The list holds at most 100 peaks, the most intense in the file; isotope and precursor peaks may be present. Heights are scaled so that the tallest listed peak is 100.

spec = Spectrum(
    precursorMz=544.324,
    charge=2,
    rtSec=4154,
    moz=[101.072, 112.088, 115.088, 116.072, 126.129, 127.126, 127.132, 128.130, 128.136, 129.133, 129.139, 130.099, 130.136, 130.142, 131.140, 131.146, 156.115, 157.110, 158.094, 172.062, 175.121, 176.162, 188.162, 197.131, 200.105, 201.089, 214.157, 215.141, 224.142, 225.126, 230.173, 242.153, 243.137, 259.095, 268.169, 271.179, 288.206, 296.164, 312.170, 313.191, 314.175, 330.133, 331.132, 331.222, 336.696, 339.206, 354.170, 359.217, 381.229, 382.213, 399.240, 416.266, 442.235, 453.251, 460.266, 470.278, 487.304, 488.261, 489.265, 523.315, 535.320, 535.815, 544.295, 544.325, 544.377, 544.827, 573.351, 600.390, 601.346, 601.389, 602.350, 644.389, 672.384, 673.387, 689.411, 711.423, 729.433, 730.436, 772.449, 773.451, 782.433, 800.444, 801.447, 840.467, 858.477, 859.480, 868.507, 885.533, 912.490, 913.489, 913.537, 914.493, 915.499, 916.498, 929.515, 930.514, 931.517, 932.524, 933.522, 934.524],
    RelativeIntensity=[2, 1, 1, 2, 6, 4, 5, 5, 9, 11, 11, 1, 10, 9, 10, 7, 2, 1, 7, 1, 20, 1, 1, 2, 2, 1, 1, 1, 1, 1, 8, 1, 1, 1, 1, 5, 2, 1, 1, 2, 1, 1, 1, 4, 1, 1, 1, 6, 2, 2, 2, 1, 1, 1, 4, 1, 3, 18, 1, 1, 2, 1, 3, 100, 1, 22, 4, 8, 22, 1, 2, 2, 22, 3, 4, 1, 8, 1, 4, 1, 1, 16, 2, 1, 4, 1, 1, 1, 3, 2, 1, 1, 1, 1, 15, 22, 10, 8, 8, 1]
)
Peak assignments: 101.072 = Imm-Q, 112.088 = Imm-R-NH3, 126.129 = reporter ion, 127.126 = reporter ion, 127.132 = reporter ion, 128.130 = reporter ion, 128.136 = reporter ion, 129.133 = reporter ion, 129.139 = reporter ion, 130.136 = reporter ion, 130.142 = reporter ion, 131.140 = reporter ion, 131.146 = reporter ion, 157.110 = y1-H2O, 158.094 = y1-NH3, 175.121 = y1, 200.105 = int(AQ), 214.157 = int(QL-CO), 215.141 = int(EL-CO), 225.126 = int(EL-H2O), 230.173 = whole tag, 242.153 = int(QL), 243.137 = int(EL), 271.179 = y2-NH3, 288.206 = y2, 296.164 = int(ELA-H2O), 313.191 = int(LAQ), 314.175 = int(ELA), 331.222 = a1, 359.217 = b1, 399.240 = y3-NH3, 416.266 = y3, 442.235 = int(ELAQ), 460.266 = a2, 470.278 = y4-NH3, 487.304 = y4, 488.261 = b2, 489.265 = b2+i, 535.320 = precursor-H2O(2+), 535.815 = precursor-NH3(2+), 544.325 = precursor(2+), 544.827 = precursor(2+)+i, 573.351 = a3, 600.390 = y5, 601.346 = b3, 601.389 = y5+i, 602.350 = b3+i, 644.389 = a4, 672.384 = b4, 673.387 = b4+i, 711.423 = y6-H2O, 729.433 = y6, 730.436 = y6+i, 772.449 = a5, 773.451 = a5+i, 782.433 = b5-H2O, 800.444 = b5, 801.447 = b5+i, 885.533 = a6, 913.537 = b6
Best candidate: [TMT6plex]-EELAQLR - very high
Formula: C44[13C]4H83N12[15N]O15
Calculated mass: 1086.6236 Da
Source protein: ATPase AAA-2 domain protein (Dhaf_0389, B8G1T3)
Residues: 459-465
Organism: Desulfitobacterium hafniense
Measured neutral mass: 1086.633 Da
Residues the ladder does not order: none

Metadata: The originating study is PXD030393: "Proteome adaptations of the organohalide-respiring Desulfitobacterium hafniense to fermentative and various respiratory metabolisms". The sample under study is from Desulfitobacterium hafniense DCB-2. Conditions of this sample: strain: DCB-2; material: cells; extract: OFF-Gel peptide fraction; fraction: 02. Peptides were generated by digestion with trypsin. Acquired on Orbitrap Fusion Lumos with HCD.